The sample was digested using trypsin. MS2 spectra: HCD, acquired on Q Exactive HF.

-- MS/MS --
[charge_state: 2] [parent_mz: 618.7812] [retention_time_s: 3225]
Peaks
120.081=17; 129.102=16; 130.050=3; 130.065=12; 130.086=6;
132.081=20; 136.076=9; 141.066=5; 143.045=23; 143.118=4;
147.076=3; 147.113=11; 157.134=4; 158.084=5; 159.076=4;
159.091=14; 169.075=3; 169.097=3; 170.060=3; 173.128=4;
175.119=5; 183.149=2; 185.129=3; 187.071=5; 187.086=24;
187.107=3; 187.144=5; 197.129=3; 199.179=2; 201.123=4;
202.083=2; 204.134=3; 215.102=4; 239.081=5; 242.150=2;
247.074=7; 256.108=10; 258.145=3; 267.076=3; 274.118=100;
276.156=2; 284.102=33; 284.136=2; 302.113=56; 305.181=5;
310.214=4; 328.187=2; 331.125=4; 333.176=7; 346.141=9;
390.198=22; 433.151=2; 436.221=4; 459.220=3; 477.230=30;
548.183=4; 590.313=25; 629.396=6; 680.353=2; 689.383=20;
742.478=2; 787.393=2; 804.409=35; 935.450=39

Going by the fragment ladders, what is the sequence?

The precursor at m/z 618.7812 with charge 2+ has a neutral mass of 1235.548 Da.

In the y series, reading runs from the C-terminus and begins at water plus a proton (19.018):
y1 147.113: +128.095 = K
y2 276.156: +129.043 = E
y3 333.176: +57.020 = G
y4 390.198: +57.022 = G
y5 477.230: +87.032 = S
y6 590.313: +113.083 = L/I
y7 689.383: +99.070 = V
y8 804.409: +115.026 = D
y9 935.450: +131.041 = M
Interval from the last y ion to the full peptide (MH+): 301.11 = a gap (could be D + W, in either order)

b series, N-terminal residue first, counted from a proton (1.007):
b2 302.113: +301.106 = a gap (could be D + W, in either order)
b3 433.151: +131.038 = M
b4 548.183: +115.032 = D

That gives {301.106}MDVLSGGEK; these steps do not settle the rest. Leu and Ile weigh the same, so both are written L.

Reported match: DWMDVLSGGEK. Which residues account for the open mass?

- DW: calculated 301.106, observed 301.106
The peptide's calculated mass is 1235.549 Da.

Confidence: 99%
Annotated peaks: 129.102 [y1-H2O], 130.086 [y1-NH3], 147.113 [y1], 159.076 [int GE-CO], 159.091 [immonium W], 173.128 [int LS-CO], 187.071 [int GE], 187.107 [int DV-CO], 201.123 [int LS], 202.083 [int SGG], 215.102 [int DV], 247.074 [int MD], 258.145 [y2-H2O], 274.118 [a2], 276.156 [y2], 284.102 [b2-H2O], 302.113 [b2], 328.187 [int DVL], 331.125 [int SGGE], 333.176 [y3], 346.141 [int MDV], 390.198 [y4], 433.151 [b3], 459.220 [y5-H2O], 477.230 [y5], 548.183 [b4], 590.313 [y6], 689.383 [y7], 804.409 [y8], 935.450 [y9]